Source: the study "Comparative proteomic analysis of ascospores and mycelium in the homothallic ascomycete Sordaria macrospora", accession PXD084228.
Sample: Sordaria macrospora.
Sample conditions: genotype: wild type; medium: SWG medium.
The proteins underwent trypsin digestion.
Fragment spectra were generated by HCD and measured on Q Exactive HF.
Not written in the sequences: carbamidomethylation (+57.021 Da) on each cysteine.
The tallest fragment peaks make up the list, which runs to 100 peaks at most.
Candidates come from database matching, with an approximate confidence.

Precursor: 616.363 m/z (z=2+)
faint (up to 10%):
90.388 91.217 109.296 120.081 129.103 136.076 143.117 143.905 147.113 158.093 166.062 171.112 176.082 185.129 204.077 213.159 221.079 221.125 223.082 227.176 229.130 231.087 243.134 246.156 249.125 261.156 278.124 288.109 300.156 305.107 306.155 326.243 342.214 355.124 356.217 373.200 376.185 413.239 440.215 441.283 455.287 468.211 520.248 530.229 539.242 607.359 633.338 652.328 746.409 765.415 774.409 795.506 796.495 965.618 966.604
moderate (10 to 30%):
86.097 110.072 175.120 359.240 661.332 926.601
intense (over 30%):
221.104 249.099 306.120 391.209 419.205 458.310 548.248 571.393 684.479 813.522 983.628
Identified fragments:
175.120 y1
246.156 y2
359.240 y3
458.310 y4
571.393 y5
684.479 y6
813.522 y7
926.601 y8
983.628 y9
249.099 b2
306.120 b3
419.205 b4
548.248 b5
661.332 b6
774.409 b7
158.093 y1-NH3
229.130 y2-NH3
342.214 y3-NH3
441.283 y4-NH3
795.506 y7-H2O
796.495 y7-NH3
965.618 y9-H2O
966.604 y9-NH3
231.087 b2-H2O
288.109 b3-H2O
221.104 a2
278.124 a3
391.209 a4
633.338 a6
607.359 p-H2O++
143.117 int(GI-CO)
171.112 int(GI)
185.129 int(LA)
213.159 int(IV)
227.176 int(LI)
243.134 int(IE)
300.156 int(GIE)
326.243 int(LIV)
356.217 int(IEL)
413.239 int(GIEL)
455.287 int(ELIV)
86.097 immonium L/I
110.072 immonium H
Ranked matches: {"[Gln->pyro-Glu]-QHGIELIVLAR": 0.99}
Elemental formula: C56H94N16O15
Calculated mass: 1230.7085 Da
Intensity explained: 91%
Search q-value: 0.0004
Protein's organism: Sordaria macrospora